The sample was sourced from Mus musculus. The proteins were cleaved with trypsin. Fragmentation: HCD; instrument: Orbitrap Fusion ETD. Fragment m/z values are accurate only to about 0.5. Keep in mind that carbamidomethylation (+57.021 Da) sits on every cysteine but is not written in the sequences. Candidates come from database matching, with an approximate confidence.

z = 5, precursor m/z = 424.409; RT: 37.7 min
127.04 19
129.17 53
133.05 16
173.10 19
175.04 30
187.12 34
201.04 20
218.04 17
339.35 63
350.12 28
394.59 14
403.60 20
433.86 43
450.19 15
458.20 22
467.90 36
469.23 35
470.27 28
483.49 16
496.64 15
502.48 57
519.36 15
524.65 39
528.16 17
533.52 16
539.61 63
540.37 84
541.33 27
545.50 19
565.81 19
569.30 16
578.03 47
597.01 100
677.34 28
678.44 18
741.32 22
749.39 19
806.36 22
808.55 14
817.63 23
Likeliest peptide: LGCGPEGERDIKEHAFFR 99%
PTMs: only the fixed ones
Calculated monoisotopic mass: 2117.0113 Da
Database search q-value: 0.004
Species: Mus musculus
Measured neutral mass: 2117.009 Da
Ion assignments:
y(1): 175.04
y(3): 469.23
y(4): 540.37
y(5): 677.34
y(5)++: 339.35
y(6): 806.36
y(7)++: 467.90
y(11)+++: 483.49
y(12)+++: 502.48
y(13)++: 817.63
y(13)+++: 545.50
y(14)+++: 578.03
y(15)+++: 597.01
y(13)-H2O++: 808.55
y(4) 13C: 541.33